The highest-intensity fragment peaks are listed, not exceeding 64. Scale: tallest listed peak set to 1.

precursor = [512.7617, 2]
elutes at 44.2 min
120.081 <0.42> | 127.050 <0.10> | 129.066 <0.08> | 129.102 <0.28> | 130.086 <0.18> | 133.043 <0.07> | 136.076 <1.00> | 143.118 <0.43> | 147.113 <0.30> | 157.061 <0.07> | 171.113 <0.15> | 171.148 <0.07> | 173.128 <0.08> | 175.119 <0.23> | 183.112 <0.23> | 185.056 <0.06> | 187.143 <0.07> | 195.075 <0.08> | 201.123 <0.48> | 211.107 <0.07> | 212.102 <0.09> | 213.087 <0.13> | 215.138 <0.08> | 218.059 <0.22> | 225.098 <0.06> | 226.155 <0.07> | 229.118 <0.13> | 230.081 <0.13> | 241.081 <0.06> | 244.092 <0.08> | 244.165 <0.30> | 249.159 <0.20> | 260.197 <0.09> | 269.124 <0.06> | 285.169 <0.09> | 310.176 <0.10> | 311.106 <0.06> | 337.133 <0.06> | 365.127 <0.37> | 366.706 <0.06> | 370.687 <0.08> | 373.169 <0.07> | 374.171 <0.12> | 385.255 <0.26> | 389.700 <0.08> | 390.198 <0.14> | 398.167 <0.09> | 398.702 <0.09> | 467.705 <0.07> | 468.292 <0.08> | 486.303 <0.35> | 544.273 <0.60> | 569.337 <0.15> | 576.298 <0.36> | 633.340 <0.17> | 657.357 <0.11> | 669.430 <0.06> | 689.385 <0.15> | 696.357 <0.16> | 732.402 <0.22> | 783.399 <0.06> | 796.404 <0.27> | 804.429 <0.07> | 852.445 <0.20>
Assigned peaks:
y1 175.12
y3 385.26
y4 486.30
y5 633.34
y6 796.40
y6(2+) 398.70
b2 229.12
y4-H2O 468.29
y5-CH4SO 569.34
y6-CH4SO 732.40
y6-CH4SO(2+) 366.71
y6-H2O(2+) 389.70
b2-H2O 211.11
b3-H2O 374.17
a2 201.12
imm. Y 136.08
Best match: EVYM[+15.9949]TPLR, secure
Modifications: oxidation on M4
Molecular formula: C45H73N11O14S
Calculated monoisotopic mass: 1023.5059 Da
Share of listed intensity explained: 34%
Bond coverage: 5 of 7
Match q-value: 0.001
Protein's organism: Homo sapiens
Measured neutral mass: 1023.509 Da
Residues the ladder does not order: E1-V2, P6-L7

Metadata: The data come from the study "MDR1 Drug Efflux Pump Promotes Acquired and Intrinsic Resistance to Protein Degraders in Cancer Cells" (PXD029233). Sample source (organism): Homo sapiens. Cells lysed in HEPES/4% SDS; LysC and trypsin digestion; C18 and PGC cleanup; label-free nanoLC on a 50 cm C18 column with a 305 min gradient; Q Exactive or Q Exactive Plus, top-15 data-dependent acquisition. The sample: strain: SUM159; material: cancer cells; resistance: MZ1-resistant; extract: total proteome. The peptides come from proteins digested with trypsin. The data were collected using HCD fragmentation.